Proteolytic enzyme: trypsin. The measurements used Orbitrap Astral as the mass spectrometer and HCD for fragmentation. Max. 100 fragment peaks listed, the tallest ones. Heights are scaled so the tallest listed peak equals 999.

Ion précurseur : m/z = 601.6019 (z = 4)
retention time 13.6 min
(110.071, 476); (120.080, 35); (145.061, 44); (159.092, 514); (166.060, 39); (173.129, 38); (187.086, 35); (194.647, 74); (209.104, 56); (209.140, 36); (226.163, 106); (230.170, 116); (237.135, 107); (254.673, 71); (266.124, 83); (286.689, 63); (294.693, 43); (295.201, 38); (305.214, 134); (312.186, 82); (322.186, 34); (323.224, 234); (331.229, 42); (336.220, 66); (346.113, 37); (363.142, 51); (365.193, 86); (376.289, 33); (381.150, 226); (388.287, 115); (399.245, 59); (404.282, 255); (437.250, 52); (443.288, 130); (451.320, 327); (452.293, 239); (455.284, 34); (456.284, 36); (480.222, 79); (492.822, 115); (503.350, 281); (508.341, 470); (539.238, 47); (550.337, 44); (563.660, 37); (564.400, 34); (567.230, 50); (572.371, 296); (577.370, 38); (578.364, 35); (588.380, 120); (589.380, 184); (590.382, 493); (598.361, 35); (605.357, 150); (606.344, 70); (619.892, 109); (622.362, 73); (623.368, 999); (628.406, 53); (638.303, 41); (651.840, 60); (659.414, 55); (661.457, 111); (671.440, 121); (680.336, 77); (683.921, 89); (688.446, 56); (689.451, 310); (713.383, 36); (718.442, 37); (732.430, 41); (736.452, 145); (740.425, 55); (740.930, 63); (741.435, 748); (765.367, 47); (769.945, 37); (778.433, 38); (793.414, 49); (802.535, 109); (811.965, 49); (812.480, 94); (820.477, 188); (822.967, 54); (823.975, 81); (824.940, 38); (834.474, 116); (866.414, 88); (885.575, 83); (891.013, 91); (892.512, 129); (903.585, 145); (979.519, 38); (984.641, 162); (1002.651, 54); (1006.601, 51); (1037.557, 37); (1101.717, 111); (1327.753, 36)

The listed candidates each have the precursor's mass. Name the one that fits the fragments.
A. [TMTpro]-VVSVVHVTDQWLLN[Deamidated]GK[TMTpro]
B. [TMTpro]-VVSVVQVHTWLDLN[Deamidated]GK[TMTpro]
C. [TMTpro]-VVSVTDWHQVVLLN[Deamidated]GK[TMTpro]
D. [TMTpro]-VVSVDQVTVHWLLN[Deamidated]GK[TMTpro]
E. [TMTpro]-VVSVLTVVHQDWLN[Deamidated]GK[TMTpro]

Result: E, [TMTpro]-VVSVLTVVHQDWLN[Deamidated]GK[TMTpro]. Matched b and y ions stand at 13 for A, 13 for B, 14 for C, 13 for D and 22 for E.

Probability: 99%
Peak annotations: 623.368: y3 | 741.435: b11(2+) | 159.092: W immonium | 590.382: b3 | 110.071: H immonium | 508.341: y2 | 451.320: y1 | 689.451: b4 | 572.371: b3-18 | 503.350: b2 | 404.282: b1 | 381.150: internal HQD | 984.641: b7-18 | 605.357: y3-18 | 903.585: b6 | 736.452: y4 | 305.214: whole tag | 671.440: b4-18 | 834.474: b12(2+) | 661.457: a4 | 1101.717: b8 | 802.535: b5 | 619.892: b9(2+) | 237.135: internal VH | 226.163: y1(2+) | 891.013: b13(2+) | 683.921: b10(2+) | 365.193: internal VHQ | 266.124: internal HQ | 885.575: b6-18 | 312.186: y3(2+) | 480.222: internal VHQD | 254.673: y2(2+) | 606.344: y3-17 | 651.840: y8(2+) | 1002.651: b7 | 437.250: internal TVVH | 567.230: internal HQDW | 732.430: b11-18(2+) | 1037.557: y6 | 718.442: y4-18 | 209.140: internal VH-28 | 376.289: a1